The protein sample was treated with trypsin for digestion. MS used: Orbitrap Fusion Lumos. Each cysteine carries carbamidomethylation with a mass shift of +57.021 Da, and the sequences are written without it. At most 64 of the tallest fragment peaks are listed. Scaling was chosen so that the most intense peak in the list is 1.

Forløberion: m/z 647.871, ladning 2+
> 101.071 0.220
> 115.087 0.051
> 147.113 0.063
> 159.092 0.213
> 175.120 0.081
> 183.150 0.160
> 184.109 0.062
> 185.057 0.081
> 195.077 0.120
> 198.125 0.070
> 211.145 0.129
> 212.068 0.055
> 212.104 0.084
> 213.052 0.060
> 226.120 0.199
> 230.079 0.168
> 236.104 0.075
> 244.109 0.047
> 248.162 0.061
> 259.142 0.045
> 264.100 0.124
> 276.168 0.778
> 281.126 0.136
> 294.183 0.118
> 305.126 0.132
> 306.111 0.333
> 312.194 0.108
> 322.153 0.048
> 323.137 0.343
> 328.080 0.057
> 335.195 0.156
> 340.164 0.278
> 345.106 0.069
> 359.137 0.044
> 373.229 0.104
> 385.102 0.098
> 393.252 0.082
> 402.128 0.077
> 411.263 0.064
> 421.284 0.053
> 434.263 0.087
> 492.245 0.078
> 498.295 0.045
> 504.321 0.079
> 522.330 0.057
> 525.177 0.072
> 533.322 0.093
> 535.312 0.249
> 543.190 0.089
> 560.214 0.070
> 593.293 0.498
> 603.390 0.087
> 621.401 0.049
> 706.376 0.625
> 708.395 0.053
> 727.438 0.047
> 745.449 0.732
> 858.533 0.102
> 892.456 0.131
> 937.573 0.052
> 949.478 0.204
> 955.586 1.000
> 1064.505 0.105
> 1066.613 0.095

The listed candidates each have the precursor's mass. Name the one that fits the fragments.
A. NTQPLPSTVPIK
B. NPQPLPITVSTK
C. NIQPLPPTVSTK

Option B: NPQPLPITVSTK. b and y ions matched: 1 for A, 11 for B and 5 for C.

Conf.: 99%
Identified fragments: y1 at 147.113; y2 at 248.162; y3 at 335.195; y4 at 434.263; y5 at 535.312; y7 at 745.449; y7++ at 373.229; y8 at 858.533; y9 at 955.586; b2 at 212.104; b3 at 340.164; y7-H2O at 727.438; y9-H2O at 937.573; y10-NH3 at 1066.613; y10-H2O++ at 533.322; b2-NH3 at 195.077; b3-H2O at 322.153; b3-NH3 at 323.137; a2 at 184.109; int(PIT-H2O) at 294.183; int(PIT) at 312.194; int(PITV) at 411.263; int(PLPI) at 421.284; int(PITVS) at 498.295; int(PLPIT) at 522.330; int(PLPITV) at 621.401; imm. Q at 101.071
Further peaks fit a co-eluting peptide: DNDGWITTDTR/2 at m/z 647.29, with y1 at 175.120; b2 at 230.079; y2 at 276.168; b3 at 345.106; b4 at 402.128; y4 at 492.245; y5 at 593.293; y6 at 706.376; y7 at 892.456; y8 at 949.478; y9 at 1064.505